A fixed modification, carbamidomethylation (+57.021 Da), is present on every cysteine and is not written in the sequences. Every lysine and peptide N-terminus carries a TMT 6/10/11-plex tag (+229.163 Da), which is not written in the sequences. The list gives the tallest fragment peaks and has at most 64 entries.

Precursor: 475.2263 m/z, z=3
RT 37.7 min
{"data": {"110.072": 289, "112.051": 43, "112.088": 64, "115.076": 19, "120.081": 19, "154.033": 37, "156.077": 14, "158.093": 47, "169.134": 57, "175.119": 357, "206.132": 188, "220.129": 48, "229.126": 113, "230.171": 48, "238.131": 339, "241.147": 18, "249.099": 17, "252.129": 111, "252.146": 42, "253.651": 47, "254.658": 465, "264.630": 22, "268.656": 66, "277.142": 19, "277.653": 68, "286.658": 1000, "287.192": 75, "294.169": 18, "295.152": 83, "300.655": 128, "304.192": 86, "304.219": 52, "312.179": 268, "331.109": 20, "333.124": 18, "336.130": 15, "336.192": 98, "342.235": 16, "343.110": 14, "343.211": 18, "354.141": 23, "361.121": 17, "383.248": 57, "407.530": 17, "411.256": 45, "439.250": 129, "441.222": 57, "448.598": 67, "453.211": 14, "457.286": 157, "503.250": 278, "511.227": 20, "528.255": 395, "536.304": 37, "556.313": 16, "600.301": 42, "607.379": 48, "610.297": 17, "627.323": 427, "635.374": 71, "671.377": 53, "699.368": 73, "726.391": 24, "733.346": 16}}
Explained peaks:
y1 +R: 175.12
y2 +H: 312.18
y3 +E: 441.22
y4 +S: 528.26
y4(2+): 264.63
y5 +V: 627.32
y6 +V: 726.39
b1 +G: 287.19
y1-NH3: 158.09
y2-H2O: 294.17
y2-NH3: 295.15
y4-NH3: 511.23
y5-NH3: 610.30
b3-H3PO4: 503.25
b4-H3PO4: 600.30
b5-H3PO4: 699.37
b5-CH4SO: 733.35
int. SEH-H2O: 336.13
int. SEH: 354.14
int. VSEH: 453.21
immonium H: 110.07
immonium R-NH3: 112.09
intact tag: 230.17
Sequences that fit:
* GM[Oxidation]S[Phospho]PVVSEHR (very strong)
Chemical formula: C53[13C]4H96N16[15N]O21PS | Mass error: +2.9 ppm | Intensity explained: 41% | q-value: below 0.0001 | Source protein: Ataxin-2 (Atxn2, O70305) | Position in protein: 751-760 | Taxon: Mus musculus | Precursor neutral mass: 1422.657 Da

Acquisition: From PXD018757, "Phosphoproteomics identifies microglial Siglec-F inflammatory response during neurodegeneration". The specimen is from Mus musculus. Sample details: method: TMT labelled, phosphopeptide enrichment, LC-MS/MS. Digest: trypsin. Peptide fragmentation: HCD.